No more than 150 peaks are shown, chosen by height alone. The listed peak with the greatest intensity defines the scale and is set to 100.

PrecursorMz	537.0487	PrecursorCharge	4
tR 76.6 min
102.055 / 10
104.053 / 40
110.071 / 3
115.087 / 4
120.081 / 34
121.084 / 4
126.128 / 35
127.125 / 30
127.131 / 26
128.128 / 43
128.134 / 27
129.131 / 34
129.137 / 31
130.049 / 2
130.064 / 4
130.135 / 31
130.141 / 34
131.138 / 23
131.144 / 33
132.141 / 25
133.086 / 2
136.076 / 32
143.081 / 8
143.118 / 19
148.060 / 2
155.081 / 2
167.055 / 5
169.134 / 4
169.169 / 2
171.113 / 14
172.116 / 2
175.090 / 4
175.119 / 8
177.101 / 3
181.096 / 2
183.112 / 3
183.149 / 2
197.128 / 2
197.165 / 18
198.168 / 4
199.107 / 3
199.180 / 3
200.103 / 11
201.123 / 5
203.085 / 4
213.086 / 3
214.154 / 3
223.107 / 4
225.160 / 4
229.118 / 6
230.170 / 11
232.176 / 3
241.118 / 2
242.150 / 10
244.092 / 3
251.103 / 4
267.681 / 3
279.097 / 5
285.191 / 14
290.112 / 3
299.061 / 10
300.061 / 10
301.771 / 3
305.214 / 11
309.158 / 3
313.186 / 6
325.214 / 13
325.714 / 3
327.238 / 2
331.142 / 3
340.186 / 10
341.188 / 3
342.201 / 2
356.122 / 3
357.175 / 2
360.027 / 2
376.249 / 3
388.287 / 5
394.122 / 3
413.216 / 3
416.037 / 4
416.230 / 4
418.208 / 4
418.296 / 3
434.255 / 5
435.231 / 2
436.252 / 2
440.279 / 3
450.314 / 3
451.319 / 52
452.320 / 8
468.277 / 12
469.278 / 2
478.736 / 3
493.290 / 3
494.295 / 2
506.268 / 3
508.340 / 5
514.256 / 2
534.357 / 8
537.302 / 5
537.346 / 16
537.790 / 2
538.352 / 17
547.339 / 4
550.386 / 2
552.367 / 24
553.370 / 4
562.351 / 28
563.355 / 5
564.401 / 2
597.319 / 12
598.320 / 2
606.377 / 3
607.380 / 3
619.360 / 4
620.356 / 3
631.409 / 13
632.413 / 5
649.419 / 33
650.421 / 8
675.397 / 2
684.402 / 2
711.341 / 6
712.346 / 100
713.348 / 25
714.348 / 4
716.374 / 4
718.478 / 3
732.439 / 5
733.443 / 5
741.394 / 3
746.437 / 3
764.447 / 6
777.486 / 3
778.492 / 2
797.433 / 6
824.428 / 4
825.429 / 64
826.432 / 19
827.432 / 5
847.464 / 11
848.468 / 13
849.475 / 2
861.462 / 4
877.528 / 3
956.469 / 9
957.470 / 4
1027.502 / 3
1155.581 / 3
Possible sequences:
- (tmtpro)-YEDLMAAGIIDPTK(tmtpro), firm
Chemical formula: C84[13C]14H159N17[15N]4O29S
Error: -1.3 ppm
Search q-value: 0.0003
Residues whose order the peaks leave open: A7-I9
Peaks accounted for:
102.055 → Imm-E
104.053 → Imm-M
115.087 → internal AA-CO
126.128 → reporter
127.125 → reporter
127.131 → reporter
128.128 → reporter
128.134 → reporter
129.131 → reporter
129.137 → reporter
130.135 → reporter
130.141 → reporter
131.138 → reporter
131.144 → reporter
132.141 → reporter
136.076 → Imm-Y
143.081 → internal AA
143.118 → internal GI-CO
171.113 → internal GI
172.116 → internal GI isotope
175.090 → internal MA-CO
181.096 → internal PT-H2O
199.107 → internal PT
200.103 → internal AAG
201.123 → internal DL-CO
203.085 → internal MA
213.086 → internal DP
229.118 → internal DL
242.150 → internal AGI
267.681 → y2-H2O++
305.214 → tag ion
313.186 → internal AAGI
325.214 → y3++
325.714 → y3++ isotope
331.142 → internal MAAG
342.201 → internal IID
440.279 → a1+
451.319 → y1+
452.320 → y1+ isotope
468.277 → b1+
469.278 → b1+ isotope
534.357 → y2-H2O+
552.367 → y2+
553.370 → y2+ isotope
597.319 → b2+
598.320 → b2+ isotope
631.409 → y3-H2O+
632.413 → y3-H2O+ isotope
649.419 → y3+
650.421 → y3+ isotope
712.346 → b3+
713.348 → b3+ isotope
714.348 → b3+ 2nd isotope
746.437 → y4-H2O+
764.447 → y4+
797.433 → a4+
825.429 → b4+
826.432 → b4+ isotope
827.432 → b4+ 2nd isotope
877.528 → y5+
956.469 → b5+
957.470 → b5+ isotope
1027.502 → b6+

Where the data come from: Sample from Arabidopsis thaliana. Sample details: material: seedlings; medium: MS solid medium. Proteolysis was carried out with trypsin. The peptide ions were fragmented by HCD; the mass spectrometer was Q Exactive HF.